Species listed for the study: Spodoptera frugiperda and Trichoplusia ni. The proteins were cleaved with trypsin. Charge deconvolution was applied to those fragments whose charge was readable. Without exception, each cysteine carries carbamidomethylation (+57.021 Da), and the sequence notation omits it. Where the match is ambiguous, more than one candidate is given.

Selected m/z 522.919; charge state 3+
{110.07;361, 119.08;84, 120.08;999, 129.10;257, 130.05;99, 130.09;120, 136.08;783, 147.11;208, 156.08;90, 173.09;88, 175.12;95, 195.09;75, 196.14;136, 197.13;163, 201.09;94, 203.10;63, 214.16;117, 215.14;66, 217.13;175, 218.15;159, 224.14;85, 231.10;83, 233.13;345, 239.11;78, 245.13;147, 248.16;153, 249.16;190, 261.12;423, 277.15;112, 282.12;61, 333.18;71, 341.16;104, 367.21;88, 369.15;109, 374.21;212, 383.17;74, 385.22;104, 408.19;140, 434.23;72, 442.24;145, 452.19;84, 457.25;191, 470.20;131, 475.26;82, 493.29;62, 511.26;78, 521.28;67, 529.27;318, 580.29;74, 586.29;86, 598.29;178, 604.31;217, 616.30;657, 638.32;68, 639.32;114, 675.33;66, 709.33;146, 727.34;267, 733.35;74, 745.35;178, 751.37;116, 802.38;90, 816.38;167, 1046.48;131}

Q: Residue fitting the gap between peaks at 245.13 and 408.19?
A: Spacing 163.06 -> tyrosine (Y), residue mass 163.06.

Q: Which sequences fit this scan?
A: FPYLTEAESSGHTK (99%)

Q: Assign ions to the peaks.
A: 110.07 [immonium H] | 120.08 [immonium F] | 129.10 [y1-H2O] | 130.09 [y1-NH3] | 136.08 [immonium Y] | 147.11 [y1] | 173.09 [internal EA-CO] | 195.09 [internal GH] | 197.13 [internal LT-H2O] | 201.09 [internal EA] | 203.10 [internal TE-CO] | 215.14 [internal LT] | 217.13 [a2] | 231.10 [internal TE] | 233.13 [internal PY-CO] | 239.11 [internal HT] | 245.13 [b2] | 248.16 [y2] | 249.16 [internal YL-CO] | 261.12 [internal PY] | 277.15 [internal YL] | 282.12 [internal SGH] | 367.21 [y3-H2O] | 369.15 [internal SSGH] | 374.21 [internal PYL] | 383.17 [internal SGHT] | 385.22 [y3] | 408.19 [b3] | 442.24 [y4] | 475.26 [internal PYLT] | 511.26 [y5-H2O] | 521.28 [b4] | 529.27 [y5] | 580.29 [y11^2+] | 598.29 [y6-H2O] | 604.31 [b5-H2O] | 616.30 [y6] | 675.33 [internal PYLTEA] | 727.34 [y7-H2O] | 733.35 [b6-H2O] | 745.35 [y7] | 751.37 [b6] | 816.38 [y8] | 1046.48 [y10]